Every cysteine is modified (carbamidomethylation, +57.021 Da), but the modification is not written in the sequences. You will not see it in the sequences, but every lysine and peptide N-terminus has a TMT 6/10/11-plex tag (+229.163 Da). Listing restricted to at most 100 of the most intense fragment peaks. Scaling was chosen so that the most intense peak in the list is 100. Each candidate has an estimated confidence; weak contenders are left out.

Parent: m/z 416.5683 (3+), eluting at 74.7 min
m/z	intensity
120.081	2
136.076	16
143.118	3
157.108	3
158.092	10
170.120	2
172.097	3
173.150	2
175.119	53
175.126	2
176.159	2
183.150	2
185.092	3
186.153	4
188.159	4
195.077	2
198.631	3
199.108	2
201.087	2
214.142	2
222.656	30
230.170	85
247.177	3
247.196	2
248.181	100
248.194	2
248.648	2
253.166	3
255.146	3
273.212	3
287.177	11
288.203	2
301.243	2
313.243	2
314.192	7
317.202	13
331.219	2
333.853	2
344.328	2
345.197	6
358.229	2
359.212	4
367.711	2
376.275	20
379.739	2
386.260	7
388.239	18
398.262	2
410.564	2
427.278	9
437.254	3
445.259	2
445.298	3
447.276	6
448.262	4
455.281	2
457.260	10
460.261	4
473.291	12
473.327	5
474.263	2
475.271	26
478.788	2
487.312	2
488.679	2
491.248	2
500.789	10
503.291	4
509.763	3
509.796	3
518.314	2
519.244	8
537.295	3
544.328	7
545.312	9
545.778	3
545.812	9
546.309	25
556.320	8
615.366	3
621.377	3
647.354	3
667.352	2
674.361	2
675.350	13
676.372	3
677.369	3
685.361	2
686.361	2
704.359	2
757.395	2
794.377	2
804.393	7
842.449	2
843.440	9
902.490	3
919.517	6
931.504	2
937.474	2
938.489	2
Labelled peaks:
  175.119 y1 +R
  331.219 y2 +R
  222.656 y3++ +L
  287.177 y4++ +E
  317.202 b1 +S
  388.239 b2 +A
  475.271 b3 +S
  546.309 b4 +A
  675.350 b5 +E
  804.393 b6 +E
  537.295 b8++ +LR
  157.108 y1-H2O
  158.092 y1-NH3
  314.192 y2-NH3
  427.278 y3-NH3
  214.142 y3-NH3++
  556.320 y4-NH3
  685.361 y5-NH3
  842.449 y7-H2O
  457.260 b3-H2O
  447.276 a3
  518.314 a4
  647.354 a5
  410.564 p-H2O+++
  230.170 whole tag
What it could be:
1) SASAEELRR, high
Modified residues: only the fixed ones
Chemical formula: C48[13C]4H91N16[15N]O18
Error: -0.1 ppm
Intensity explained: 48%
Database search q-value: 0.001
Species: Homo sapiens
Precursor neutral mass: 1246.683 Da

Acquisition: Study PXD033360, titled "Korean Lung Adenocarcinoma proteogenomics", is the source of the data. Biological source: Homo sapiens. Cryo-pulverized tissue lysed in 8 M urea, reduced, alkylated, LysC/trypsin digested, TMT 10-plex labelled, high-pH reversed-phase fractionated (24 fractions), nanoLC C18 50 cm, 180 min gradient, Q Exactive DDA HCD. Digest: trypsin. Instrument: Q Exactive; fragmentation: HCD.